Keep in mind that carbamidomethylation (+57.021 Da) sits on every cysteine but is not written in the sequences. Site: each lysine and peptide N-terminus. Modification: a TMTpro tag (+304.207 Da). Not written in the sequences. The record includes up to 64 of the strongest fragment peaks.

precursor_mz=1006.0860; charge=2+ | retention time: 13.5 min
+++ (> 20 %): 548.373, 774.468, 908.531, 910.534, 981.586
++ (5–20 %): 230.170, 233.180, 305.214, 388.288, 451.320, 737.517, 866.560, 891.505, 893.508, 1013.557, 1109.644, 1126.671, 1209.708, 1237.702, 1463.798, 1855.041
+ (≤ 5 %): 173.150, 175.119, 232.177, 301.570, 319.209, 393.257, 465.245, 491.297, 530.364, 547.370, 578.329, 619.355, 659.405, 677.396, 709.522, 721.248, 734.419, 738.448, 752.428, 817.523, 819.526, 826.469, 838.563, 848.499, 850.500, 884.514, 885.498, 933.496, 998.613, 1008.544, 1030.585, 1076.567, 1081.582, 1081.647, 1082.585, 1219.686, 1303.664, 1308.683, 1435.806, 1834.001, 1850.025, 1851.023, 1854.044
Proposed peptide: KEDQQPEPK
Match probability: 0.99
PTMs: only the fixed ones
Molecular formula: C70[13C]21H150N16[15N]6O27
Theoretical neutral mass: 2010.1567 Da
Error: +0.4 ppm
Bond coverage: 7 of 8
Taxon: Rattus norvegicus
Observed mass: 2010.157 Da
Stretches of unproven order: P6-E7
What each peak is: y1 at 451.32, y2 at 548.37, y4 at 774.47, y6 at 1030.59, b1 at 737.52, b2 at 866.56, b3 at 981.59, b4 at 1109.64, b5 at 1237.70, b5(2+) at 619.36, b7 at 1463.80, y2-18 at 530.36, y3-18 at 659.41, y5-18 at 884.51, y5-17 at 885.50, y6-17 at 1013.56, b5-18 at 1219.69, a1 at 709.52, a2 at 838.56, a4 at 1081.65, a5 at 1209.71, a7 at 1435.81, whole tag at 305.21

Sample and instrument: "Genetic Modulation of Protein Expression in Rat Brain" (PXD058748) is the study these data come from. The sample analysed here came from Rattus norvegicus. The proteins had been digested by trypsin. Precursors were fragmented using HCD; instrument: Orbitrap Fusion.